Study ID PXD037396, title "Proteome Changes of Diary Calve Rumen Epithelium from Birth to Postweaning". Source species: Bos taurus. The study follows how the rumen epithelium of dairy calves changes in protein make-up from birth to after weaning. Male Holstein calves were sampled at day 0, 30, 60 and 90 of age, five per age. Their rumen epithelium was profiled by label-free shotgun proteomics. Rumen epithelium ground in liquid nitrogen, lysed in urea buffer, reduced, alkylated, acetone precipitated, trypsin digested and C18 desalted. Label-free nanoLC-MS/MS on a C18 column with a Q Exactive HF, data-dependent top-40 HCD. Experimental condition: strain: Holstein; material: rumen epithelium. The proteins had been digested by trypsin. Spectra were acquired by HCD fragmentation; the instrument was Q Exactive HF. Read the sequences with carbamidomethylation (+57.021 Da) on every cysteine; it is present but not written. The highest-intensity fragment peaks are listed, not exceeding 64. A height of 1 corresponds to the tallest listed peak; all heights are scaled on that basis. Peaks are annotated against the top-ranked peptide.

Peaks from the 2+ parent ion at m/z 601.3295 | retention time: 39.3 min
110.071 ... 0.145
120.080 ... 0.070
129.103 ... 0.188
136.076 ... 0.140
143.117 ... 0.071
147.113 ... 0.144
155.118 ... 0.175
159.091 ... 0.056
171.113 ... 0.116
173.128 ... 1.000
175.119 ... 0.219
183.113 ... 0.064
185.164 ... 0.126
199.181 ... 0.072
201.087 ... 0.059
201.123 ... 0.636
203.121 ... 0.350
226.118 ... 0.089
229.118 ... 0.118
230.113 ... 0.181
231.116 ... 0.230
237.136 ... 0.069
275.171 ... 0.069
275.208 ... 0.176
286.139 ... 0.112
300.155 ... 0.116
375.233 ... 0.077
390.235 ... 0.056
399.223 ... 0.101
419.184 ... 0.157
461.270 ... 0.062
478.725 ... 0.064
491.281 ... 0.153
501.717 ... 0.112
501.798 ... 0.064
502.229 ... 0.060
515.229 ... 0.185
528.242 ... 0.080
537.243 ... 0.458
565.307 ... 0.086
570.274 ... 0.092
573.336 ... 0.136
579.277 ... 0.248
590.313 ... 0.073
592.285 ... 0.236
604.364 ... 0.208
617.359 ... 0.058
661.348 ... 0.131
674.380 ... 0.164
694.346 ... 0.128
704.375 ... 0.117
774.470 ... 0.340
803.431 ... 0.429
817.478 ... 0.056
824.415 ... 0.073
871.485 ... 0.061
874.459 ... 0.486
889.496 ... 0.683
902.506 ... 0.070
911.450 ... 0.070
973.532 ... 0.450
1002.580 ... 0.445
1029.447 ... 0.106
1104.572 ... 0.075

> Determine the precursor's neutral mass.
1200.644 Da, found by subtracting 1.00728 from the m/z and multiplying the difference by 2.

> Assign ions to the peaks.
m/z 175.119: y1
m/z 201.123: a2
m/z 229.118: b2
m/z 300.155: b3
m/z 375.233: y3
m/z 399.223: b4
m/z 573.336: y5
m/z 704.375: y6
m/z 902.506: y8

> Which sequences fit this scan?
EVAVVMPTLSR - 0.98
Probably co-isolated: HVSIQEAESYAESVGAK, charge 3, m/z 602.29; its peaks: y1 147.113, b2 237.136, y3 275.171, y5 461.270, b5 565.307, y6 590.313, y7 661.348, b6 694.346, y8 824.415, y9 911.450